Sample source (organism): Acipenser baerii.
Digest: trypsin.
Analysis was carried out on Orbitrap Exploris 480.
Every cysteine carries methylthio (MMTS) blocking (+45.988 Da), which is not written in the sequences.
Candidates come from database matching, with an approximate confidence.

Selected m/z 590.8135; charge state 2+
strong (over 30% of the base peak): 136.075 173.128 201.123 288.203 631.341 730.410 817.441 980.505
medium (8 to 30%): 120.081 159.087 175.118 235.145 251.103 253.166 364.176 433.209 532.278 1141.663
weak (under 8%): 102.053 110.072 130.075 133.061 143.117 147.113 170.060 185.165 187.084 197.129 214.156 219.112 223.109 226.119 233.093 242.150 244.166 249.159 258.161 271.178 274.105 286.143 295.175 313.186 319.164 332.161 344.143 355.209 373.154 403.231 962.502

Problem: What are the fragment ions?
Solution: {"Imm-Y": 136.075, "a2": 173.128, "y1": 175.118, "b2": 201.123, "internal-YS-CO": 223.109, "internal-YS-H2O": 233.093, "internal-YS": 251.103, "y2-NH3": 271.178, "y2": 288.203, "internal-VED": 344.143, "y3": 403.231, "b4-H2O": 433.209, "y5": 631.341, "y6": 730.410, "y7": 817.441, "y8-H2O": 962.502, "y8": 980.505}

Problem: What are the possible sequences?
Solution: SLYSVVEDLR (prob. 0.99)